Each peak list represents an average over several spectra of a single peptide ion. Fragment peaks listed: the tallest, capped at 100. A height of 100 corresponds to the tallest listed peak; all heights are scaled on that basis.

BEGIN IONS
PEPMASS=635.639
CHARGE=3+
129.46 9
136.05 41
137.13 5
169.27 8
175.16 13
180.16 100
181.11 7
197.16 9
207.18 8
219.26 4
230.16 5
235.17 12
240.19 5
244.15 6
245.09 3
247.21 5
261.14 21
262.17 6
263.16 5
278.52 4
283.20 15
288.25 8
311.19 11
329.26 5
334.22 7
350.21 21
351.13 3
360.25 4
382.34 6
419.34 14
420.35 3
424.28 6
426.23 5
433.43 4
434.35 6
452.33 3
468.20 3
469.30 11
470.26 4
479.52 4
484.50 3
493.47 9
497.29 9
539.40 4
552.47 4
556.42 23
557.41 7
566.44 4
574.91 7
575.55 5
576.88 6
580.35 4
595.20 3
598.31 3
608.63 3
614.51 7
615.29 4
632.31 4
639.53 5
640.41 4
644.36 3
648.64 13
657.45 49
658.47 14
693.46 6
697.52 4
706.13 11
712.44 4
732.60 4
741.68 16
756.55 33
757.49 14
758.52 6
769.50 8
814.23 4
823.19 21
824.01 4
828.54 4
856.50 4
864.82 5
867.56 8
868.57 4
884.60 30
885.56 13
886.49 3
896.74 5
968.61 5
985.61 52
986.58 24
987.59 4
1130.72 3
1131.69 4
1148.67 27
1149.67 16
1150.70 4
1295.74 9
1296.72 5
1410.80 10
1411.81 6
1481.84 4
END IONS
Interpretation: IM(ox)YADFYTQVTHMIR
P(correct): 0.99
PTMs: oxidation on M2
Elemental formula: C86H129N21O24S2
Monoisotopic mass: 1903.8961 Da
Explained intensity: 52%
Cleavages seen: 14 of 14
Residues whose order the peaks leave open: none
Assigned peaks: [(136.05, "imm(Y)"), (175.16, "y1"), (261.14, "b2"), (288.25, "y2"), (419.34, "y3"), (420.35, "y3 iso1"), (424.28, "b3"), (493.47, "y8++"), (539.40, "y4-NH3"), (556.42, "y4"), (557.41, "y4 iso1"), (574.91, "y9++"), (648.64, "y10++"), (657.45, "y5"), (658.47, "y5 iso1"), (706.13, "y11++"), (741.68, "y12++"), (756.55, "y6"), (823.19, "y13++"), (867.56, "y7-NH3"), (868.57, "y7-NH3 iso1"), (884.60, "y7"), (885.56, "y7 iso1"), (896.74, "y14++"), (968.61, "y8-NH3"), (985.61, "y8"), (986.58, "y8 iso1"), (1130.72, "y9-H2O"), (1148.67, "y9"), (1295.74, "y10"), (1296.72, "y10 iso1"), (1410.80, "y11"), (1411.81, "y11 iso1"), (1481.84, "y12")]

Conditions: Source organism: Zea mays. How were the ions fragmented? By HCD. Fragment m/z values are accurate only to about 0.5.